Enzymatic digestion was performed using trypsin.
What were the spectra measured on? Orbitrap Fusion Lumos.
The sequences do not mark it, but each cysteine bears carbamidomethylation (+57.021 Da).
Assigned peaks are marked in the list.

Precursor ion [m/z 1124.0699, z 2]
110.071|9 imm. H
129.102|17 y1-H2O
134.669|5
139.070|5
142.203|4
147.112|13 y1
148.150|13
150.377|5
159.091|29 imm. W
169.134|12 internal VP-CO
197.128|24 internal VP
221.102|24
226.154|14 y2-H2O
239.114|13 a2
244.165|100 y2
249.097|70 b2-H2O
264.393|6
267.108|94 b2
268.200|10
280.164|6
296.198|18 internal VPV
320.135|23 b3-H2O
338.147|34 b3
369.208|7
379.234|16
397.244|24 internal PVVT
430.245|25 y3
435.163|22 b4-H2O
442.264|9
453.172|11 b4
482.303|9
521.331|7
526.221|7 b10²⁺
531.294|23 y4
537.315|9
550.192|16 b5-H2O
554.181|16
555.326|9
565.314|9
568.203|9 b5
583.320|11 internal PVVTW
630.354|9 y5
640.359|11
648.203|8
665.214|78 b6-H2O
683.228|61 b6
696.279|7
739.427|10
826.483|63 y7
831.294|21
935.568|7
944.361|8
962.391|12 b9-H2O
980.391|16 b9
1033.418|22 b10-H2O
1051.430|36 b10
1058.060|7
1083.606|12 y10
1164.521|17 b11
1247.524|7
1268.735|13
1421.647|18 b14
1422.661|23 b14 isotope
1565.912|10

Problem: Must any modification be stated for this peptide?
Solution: No.

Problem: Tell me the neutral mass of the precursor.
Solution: 2246.125 Da, found by subtracting 1.00728 from the m/z and multiplying the difference by 2.

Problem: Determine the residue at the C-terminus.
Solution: K = lysine.

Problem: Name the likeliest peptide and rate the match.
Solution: EHADDDPSLAITGVPVVTWPK
Certainty: 0.99

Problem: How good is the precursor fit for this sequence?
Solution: Compared with the calculated m/z (1124.0682), the error amounts to +1.5 ppm.

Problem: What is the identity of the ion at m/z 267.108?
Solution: It is b2 at m/z 267.108: the first 2 residues (EH), charge 1+.